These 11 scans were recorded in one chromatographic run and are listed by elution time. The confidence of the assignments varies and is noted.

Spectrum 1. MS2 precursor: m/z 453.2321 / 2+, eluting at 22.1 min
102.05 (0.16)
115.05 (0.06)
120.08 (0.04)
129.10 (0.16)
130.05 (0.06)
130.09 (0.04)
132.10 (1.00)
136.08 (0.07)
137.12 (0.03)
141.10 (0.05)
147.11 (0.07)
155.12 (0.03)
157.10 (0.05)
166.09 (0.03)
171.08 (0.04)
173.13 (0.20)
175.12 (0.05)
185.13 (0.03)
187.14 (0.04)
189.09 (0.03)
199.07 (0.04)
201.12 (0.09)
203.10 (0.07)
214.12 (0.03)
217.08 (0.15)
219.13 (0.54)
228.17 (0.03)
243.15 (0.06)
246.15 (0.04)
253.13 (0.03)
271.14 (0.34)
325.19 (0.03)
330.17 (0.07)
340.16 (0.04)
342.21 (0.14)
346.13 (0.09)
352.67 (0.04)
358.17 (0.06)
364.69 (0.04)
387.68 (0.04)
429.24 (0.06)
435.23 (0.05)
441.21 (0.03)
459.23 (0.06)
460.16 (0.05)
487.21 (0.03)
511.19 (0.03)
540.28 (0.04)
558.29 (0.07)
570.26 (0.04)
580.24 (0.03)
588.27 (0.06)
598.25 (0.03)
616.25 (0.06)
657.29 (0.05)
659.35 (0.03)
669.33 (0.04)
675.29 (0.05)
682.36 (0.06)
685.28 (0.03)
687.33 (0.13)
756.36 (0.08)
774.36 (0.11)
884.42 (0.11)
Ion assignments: {"132.10": "y1", "219.13": "y2", "342.21": "b2", "429.24": "b3", "558.29": "b4", "687.33": "b5", "774.36": "b6", "387.68": "b6 2+", "201.12": "y2-H2O", "325.19": "b2-NH3", "540.28": "b4-H2O", "669.33": "b5-H2O", "756.36": "b6-H2O", "189.09": "internal SE-CO", "199.07": "internal SE-H2O", "217.08": "internal SE", "346.13": "internal SEE", "588.27": "internal K[GG]SEE", "102.05": "immonium E"}
Proposed sequence: VK[GG]SEESL (70%)

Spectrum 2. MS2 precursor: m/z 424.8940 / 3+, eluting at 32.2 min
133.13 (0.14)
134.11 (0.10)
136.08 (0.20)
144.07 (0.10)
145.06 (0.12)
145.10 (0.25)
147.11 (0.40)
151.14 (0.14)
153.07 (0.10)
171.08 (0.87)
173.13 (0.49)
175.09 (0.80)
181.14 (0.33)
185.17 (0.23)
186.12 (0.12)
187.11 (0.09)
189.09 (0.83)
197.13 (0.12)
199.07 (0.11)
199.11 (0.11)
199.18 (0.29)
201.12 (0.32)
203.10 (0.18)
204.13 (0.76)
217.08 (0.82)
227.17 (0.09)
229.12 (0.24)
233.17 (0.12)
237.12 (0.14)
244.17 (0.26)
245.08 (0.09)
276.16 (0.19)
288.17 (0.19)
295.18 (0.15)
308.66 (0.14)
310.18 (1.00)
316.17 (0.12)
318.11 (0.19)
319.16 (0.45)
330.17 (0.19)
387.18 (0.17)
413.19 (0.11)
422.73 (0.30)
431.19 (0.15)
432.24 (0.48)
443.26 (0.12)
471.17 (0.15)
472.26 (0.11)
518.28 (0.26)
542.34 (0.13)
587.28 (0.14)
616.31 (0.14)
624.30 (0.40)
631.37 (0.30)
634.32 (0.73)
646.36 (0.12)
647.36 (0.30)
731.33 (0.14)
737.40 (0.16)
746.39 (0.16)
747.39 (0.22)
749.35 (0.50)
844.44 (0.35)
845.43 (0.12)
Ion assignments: {"147.11": "y1", "747.39": "y6", "844.44": "y7", "422.73": "y7 2+", "472.26": "y8 2+", "217.08": "b2", "330.17": "b3", "199.07": "b2-H2O", "189.09": "a2"}
Proposed sequence: TDLVPEEDVKK (70%)

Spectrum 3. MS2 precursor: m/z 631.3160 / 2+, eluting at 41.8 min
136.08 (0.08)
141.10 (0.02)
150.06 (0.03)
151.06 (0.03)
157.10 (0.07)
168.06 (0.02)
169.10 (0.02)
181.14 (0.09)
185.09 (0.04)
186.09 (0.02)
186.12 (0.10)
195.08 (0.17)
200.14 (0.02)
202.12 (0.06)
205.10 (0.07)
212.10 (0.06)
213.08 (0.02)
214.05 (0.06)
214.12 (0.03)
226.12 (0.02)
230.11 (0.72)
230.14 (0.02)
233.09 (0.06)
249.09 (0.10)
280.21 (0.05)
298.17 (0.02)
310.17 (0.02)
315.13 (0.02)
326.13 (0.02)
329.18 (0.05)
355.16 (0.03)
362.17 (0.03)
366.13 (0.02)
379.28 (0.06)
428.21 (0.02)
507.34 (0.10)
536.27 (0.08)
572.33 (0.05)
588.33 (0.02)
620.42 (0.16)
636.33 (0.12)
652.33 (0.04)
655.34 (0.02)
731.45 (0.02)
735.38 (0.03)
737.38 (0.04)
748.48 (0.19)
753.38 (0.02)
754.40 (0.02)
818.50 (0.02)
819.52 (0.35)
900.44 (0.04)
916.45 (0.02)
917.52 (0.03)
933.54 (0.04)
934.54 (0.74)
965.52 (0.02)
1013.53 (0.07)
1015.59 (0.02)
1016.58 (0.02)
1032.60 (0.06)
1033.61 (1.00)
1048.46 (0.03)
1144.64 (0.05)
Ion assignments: no assignments
Proposed sequence: unassigned

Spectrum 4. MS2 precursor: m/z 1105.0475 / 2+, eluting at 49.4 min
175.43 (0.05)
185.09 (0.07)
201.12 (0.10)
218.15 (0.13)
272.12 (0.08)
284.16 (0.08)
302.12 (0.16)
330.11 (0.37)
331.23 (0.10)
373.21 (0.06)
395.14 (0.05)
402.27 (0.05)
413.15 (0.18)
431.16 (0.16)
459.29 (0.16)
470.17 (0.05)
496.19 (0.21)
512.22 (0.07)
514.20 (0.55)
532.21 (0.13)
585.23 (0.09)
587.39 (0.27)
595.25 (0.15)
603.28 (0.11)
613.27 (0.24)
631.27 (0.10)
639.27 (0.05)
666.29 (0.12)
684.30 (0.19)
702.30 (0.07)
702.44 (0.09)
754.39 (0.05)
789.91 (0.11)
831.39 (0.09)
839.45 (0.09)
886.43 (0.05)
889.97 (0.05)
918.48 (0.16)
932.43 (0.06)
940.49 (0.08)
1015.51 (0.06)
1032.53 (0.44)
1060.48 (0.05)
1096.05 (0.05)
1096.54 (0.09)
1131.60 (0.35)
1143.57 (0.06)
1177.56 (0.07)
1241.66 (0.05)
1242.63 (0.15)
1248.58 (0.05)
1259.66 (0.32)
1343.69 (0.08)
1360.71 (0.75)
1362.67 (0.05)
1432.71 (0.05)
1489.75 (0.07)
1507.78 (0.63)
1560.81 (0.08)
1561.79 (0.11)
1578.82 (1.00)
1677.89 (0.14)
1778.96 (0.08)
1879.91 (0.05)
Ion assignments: {"218.15": "y2", "331.23": "y3", "402.27": "y4", "459.29": "y5", "587.39": "y6", "918.48": "y9", "1032.53": "y10", "1131.60": "y11", "1259.66": "y12", "1360.71": "y13", "1507.78": "y14", "754.39": "y14 2+", "1578.82": "y15", "789.91": "y15 2+", "1677.89": "y16", "839.45": "y16 2+", "889.97": "y17 2+", "940.49": "y18 2+", "330.11": "b2", "431.16": "b3", "532.21": "b4", "631.27": "b5", "1177.56": "b10", "201.12": "y2-NH3", "1015.51": "y10-NH3", "1241.66": "y12-H2O", "1242.63": "y12-NH3", "1343.69": "y13-NH3", "1560.81": "y15-H2O", "1561.79": "y15-NH3", "413.15": "b3-H2O", "514.20": "b4-H2O", "613.27": "b5-H2O", "684.30": "b6-H2O", "932.43": "b8-H2O", "1060.48": "b9-H2O", "302.12": "a2", "603.28": "a5", "1096.05": "p-H2O 2+", "1096.54": "p-NH3 2+", "373.21": "internal TTVA"}
Proposed sequence: TC[+125.0477]TTVAFTQVNSEDKGALAK (90%)

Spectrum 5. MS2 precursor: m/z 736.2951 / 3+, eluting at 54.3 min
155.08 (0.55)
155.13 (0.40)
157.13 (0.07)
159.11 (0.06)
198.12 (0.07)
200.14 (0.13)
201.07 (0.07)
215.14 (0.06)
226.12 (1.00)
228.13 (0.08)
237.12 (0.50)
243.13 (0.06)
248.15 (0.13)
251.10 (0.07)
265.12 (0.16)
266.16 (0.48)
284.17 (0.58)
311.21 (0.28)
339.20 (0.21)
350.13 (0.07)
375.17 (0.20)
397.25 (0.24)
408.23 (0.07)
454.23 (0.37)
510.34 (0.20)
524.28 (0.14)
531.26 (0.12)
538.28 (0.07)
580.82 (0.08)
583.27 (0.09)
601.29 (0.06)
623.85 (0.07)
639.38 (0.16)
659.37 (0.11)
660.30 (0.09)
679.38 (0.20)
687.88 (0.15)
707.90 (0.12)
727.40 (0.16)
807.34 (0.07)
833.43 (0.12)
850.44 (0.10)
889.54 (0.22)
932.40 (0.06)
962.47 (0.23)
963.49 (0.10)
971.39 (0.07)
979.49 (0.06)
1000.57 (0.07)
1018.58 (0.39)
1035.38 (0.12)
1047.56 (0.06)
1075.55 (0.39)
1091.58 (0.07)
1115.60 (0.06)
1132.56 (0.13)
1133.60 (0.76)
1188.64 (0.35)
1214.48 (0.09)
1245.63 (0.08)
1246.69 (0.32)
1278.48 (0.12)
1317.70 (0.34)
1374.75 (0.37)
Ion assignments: {"375.17": "y2", "531.26": "y4", "660.30": "y5", "807.34": "y6", "1278.48": "y9", "265.12": "b2", "971.39": "y7-CH4SO", "1214.48": "y9-CH4SO", "237.12": "a2"}
Proposed sequence: TYADYESVNEC[+125.0477]M[+15.9949]EGVC[+125.0477]K (90%)

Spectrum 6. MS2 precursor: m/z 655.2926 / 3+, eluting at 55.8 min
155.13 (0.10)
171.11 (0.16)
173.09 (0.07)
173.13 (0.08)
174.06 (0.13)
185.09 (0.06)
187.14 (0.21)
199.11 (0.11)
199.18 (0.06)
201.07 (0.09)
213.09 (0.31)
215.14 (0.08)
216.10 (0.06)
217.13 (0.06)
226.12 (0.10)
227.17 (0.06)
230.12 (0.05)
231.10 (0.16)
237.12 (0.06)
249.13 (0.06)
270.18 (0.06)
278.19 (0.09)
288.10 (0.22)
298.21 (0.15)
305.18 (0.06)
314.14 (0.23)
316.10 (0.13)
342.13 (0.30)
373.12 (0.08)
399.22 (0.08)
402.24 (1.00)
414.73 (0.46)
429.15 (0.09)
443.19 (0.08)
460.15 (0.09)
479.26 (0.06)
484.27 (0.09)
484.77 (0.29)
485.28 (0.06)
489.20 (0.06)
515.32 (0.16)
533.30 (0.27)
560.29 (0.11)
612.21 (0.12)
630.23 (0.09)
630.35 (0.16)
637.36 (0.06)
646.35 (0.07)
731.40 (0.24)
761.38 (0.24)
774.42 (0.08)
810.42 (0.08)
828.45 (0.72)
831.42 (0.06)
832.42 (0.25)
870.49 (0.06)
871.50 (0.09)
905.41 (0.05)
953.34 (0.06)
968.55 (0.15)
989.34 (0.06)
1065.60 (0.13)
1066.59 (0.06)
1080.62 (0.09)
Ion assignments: {"305.18": "y3", "402.24": "y4", "515.32": "y5", "630.35": "y6", "731.40": "y7", "828.45": "y8", "414.73": "y8 2+", "316.10": "b2", "373.12": "b3", "460.15": "b4", "479.26": "y9-H2O 2+", "288.10": "a2", "314.14": "internal TPD", "342.13": "internal PDE", "489.20": "internal PDEF"}
Proposed sequence: SC[+125.0477]GSSTPDEFPTDIPGTK (90%)

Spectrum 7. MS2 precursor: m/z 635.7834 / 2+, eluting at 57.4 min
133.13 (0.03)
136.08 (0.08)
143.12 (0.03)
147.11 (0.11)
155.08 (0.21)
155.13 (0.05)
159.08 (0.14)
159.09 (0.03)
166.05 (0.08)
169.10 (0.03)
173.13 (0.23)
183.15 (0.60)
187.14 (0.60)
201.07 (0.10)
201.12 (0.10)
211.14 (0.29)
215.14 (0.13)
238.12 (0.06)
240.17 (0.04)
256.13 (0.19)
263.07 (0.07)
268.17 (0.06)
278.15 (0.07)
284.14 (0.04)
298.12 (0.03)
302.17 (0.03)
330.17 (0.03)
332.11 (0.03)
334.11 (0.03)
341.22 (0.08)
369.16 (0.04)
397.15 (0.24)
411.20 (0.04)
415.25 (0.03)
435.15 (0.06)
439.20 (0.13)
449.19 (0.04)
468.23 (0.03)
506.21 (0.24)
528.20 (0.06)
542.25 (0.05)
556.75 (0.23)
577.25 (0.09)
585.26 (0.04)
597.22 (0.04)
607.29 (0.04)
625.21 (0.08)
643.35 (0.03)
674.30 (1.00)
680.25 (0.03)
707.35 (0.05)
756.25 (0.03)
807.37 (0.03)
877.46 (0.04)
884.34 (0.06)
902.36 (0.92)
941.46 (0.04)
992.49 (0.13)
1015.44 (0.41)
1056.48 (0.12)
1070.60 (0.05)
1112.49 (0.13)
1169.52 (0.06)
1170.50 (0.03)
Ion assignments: {"147.11": "y1", "278.15": "y2", "506.21": "y3", "577.25": "y4", "674.30": "y5", "902.36": "y6", "1015.44": "y7", "1112.49": "y8", "556.75": "y8 2+", "1169.52": "y9", "585.26": "y9 2+", "159.08": "b2", "256.13": "b3", "238.12": "b3-H2O", "155.08": "internal GP", "169.10": "internal PA", "183.15": "internal PL-CO", "211.14": "internal PL", "268.17": "internal GPL", "397.15": "internal C[+125.0477]PA", "439.20": "internal PLC[+125.0477]", "528.20": "internal PAC[+125.0477]M", "607.29": "internal PLC[+125.0477]PA", "625.21": "internal C[+125.0477]PAC[+125.0477]"}
Proposed sequence: TGPLC[+125.0477]PAC[+125.0477]MK (90%)

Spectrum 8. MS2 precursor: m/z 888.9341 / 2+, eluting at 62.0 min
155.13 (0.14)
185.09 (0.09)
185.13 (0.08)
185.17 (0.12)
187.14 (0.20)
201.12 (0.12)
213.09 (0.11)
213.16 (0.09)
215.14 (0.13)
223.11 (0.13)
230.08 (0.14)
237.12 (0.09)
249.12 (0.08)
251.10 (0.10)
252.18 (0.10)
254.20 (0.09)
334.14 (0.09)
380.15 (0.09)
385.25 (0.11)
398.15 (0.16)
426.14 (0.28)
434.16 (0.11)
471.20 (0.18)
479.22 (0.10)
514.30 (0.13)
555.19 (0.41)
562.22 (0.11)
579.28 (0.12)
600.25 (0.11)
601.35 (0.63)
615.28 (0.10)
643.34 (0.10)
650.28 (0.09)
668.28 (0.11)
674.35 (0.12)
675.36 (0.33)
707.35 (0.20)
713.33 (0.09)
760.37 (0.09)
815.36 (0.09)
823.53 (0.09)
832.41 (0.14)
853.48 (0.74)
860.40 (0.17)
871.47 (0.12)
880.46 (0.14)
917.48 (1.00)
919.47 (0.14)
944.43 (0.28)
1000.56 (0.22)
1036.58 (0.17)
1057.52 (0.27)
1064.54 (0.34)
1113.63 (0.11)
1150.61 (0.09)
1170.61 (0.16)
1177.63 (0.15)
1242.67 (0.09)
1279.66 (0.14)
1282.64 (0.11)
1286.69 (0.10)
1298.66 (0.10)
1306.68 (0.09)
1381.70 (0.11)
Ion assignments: {"579.28": "y5", "707.35": "y6", "917.48": "y8", "1064.54": "y9", "1177.63": "y10", "1306.68": "y11", "471.20": "b2", "600.25": "b3", "713.33": "b4", "860.40": "b5", "643.34": "y6-CH4SO", "853.48": "y8-CH4SO", "1000.56": "y9-CH4SO", "1113.63": "y10-CH4SO", "1242.67": "y11-CH4SO"}
Proposed sequence: C[+125.0477]K[+114.0429]ELFPIQM[+15.9949]EGVK (90%)

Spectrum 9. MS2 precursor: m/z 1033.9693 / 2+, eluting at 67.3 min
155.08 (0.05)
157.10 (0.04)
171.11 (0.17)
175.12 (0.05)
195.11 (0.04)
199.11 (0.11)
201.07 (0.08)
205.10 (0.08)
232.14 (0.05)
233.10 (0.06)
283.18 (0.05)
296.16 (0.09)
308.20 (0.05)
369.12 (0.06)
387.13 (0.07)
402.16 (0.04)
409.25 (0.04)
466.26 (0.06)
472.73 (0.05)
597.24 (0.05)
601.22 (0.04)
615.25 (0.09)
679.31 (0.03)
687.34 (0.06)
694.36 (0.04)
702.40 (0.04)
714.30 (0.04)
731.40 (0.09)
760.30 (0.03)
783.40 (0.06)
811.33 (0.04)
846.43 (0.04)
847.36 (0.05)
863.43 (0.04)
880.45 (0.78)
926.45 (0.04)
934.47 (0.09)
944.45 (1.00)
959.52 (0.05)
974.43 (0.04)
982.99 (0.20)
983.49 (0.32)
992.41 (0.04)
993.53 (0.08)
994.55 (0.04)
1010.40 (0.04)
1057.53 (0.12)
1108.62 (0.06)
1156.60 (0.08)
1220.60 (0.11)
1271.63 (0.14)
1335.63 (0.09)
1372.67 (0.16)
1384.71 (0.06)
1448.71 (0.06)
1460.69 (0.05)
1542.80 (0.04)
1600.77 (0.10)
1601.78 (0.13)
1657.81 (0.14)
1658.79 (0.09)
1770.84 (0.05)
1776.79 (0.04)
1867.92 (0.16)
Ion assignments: {"175.12": "y1", "232.14": "y2", "944.45": "y8", "472.73": "y8 2+", "1057.53": "y9", "1220.60": "y10", "1335.63": "y11", "1448.71": "y12", "233.10": "b2", "1010.40": "b8", "783.40": "y7-CH4SO", "880.45": "y8-CH4SO", "926.45": "y8-H2O", "1156.60": "y10-CH4SO", "1271.63": "y11-CH4SO", "1384.71": "y12-CH4SO", "1770.84": "y15-CH4SO", "601.22": "b5-H2O", "714.30": "b6-H2O", "205.10": "a2", "308.20": "internal LPP"}
Proposed sequence: TMC[+125.0477]GTLDYLPPEM[+15.9949]IEGR (90%)
Probable co-eluting peptide: TPPLGPMPNSDIDLSNLER (2+, m/z 1033.52): b2 199.11, b3 296.16, b4 409.25, b5 466.26, b7 694.36, y6 731.40, y12 1372.67, y14 1600.77, y17 1867.92

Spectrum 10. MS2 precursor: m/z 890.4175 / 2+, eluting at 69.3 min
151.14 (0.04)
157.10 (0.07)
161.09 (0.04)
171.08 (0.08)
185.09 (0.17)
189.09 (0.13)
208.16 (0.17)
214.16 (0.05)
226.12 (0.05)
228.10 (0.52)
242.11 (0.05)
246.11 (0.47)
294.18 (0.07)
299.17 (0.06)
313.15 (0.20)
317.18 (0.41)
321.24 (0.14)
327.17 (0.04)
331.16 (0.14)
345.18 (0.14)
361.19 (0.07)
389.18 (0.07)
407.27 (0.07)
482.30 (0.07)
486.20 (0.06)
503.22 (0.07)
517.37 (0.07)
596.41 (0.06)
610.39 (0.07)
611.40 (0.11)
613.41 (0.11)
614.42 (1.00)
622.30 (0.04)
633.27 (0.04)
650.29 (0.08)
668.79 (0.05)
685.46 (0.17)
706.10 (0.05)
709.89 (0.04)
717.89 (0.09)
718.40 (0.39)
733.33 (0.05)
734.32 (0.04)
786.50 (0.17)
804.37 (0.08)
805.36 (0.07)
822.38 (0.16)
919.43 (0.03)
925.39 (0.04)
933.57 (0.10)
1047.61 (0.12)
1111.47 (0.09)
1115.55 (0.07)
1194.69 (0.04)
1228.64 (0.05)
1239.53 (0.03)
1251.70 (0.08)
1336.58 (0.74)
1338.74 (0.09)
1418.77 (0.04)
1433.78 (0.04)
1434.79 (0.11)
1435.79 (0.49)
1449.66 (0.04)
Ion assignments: {"925.39": "y6", "1111.47": "y7", "1239.53": "y8", "1336.58": "y9", "668.79": "y9 2+", "1449.66": "y10", "331.16": "b3", "185.09": "b2-H2O", "313.15": "b3-H2O"}
Proposed sequence: TTQIPQWC[+125.0477]VEYMR (90%)

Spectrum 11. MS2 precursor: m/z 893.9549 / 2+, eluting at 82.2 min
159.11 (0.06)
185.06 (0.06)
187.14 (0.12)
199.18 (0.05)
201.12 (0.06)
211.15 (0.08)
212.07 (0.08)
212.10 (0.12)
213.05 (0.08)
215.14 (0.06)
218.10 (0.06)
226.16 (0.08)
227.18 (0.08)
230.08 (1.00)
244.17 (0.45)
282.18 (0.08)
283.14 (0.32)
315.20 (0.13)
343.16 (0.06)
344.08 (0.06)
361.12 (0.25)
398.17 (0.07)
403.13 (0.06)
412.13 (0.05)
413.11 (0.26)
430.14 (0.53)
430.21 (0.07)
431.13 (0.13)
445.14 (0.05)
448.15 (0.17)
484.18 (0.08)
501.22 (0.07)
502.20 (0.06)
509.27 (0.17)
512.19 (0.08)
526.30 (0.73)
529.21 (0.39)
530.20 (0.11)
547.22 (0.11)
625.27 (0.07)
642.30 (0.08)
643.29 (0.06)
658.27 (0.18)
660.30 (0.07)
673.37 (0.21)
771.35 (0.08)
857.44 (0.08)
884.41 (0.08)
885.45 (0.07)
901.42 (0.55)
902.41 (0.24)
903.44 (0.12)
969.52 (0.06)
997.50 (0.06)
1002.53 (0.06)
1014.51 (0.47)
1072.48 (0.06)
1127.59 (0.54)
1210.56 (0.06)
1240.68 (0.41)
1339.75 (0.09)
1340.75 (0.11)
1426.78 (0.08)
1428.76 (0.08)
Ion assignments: {"244.17": "y2", "315.20": "y3", "526.30": "y5", "673.37": "y6", "901.42": "y7", "1014.51": "y8", "1127.59": "y9", "1240.68": "y10", "1339.75": "y11", "1426.78": "y12", "230.08": "b2", "361.12": "b3", "448.15": "b4", "547.22": "b5", "660.30": "b6", "226.16": "y2-H2O", "509.27": "y5-NH3", "212.07": "b2-H2O", "213.05": "b2-NH3", "430.14": "b4-H2O", "529.21": "b5-H2O", "530.20": "b5-NH3", "642.30": "b6-H2O", "212.10": "internal PN", "227.18": "internal IL", "283.14": "internal PNA", "430.21": "internal FPNA", "1340.75": "y11 iso1"}
Proposed sequence: DNMSVILIC[+125.0477]FPNAPK (90%)

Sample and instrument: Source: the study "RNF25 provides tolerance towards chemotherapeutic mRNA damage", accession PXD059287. The biological source of the sample is Homo sapiens. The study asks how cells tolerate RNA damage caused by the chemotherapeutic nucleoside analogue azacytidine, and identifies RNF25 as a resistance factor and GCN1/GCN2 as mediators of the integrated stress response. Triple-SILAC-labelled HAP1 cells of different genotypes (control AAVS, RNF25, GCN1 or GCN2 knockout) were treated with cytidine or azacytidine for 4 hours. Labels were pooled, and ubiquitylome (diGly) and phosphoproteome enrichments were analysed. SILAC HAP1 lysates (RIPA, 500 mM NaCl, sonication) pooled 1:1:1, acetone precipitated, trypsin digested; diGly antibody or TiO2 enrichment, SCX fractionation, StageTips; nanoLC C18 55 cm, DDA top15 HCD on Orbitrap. Sample details: strain: HAP1; material: cells; dose: 5 µM; time: 4 hours; extract: diGly (ubiquitin remnant) peptide enrichment. The sample was digested using trypsin. Instrument and fragmentation method: Q Exactive Plus, HCD.